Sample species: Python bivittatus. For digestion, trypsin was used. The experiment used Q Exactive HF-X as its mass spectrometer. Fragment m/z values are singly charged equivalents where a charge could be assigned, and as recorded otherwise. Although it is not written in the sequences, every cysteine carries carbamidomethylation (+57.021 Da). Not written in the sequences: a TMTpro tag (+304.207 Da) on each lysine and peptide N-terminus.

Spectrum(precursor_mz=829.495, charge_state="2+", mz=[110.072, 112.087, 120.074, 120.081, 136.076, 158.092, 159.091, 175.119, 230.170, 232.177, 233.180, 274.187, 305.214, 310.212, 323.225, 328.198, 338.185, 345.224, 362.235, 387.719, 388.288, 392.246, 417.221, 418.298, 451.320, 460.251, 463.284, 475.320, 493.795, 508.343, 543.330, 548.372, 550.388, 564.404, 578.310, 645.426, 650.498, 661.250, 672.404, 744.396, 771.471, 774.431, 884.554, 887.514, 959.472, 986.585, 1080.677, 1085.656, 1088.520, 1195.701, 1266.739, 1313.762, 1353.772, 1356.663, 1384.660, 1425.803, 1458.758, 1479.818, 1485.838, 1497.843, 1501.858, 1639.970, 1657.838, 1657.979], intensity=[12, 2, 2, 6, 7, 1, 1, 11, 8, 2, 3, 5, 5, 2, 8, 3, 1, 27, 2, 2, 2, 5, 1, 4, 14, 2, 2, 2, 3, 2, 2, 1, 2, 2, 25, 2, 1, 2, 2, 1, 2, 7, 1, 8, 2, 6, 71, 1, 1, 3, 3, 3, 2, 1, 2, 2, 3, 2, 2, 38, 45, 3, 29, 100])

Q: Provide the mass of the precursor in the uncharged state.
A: (m/z − 1.00728) × 2 = 1656.975 Da.

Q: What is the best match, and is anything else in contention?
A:
1. SADPVLVVIDLGR (99%)

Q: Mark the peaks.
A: 175.12 y1; 345.22 y3; 460.25 y4; 672.40 y6; 771.47 y7; 884.55 y8; 1080.68 y10; 1195.70 y11; 1266.74 y12; 392.25 b1; 463.28 b2; 578.31 b3; 774.43 b5; 887.51 b6; 986.59 b7; 1085.66 b8; 1313.76 b10; 158.09 y1-17; 328.20 y3-17; 1657.98 precursor; 310.21 int PVL; 112.09 immonium R-17; 305.21 whole tag

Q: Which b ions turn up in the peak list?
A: b1, b2, b3, b5, b6, b7, b8 and b10.

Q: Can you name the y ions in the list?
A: y1, y3, y4, y6, y7, y8, y10, y11 and y12.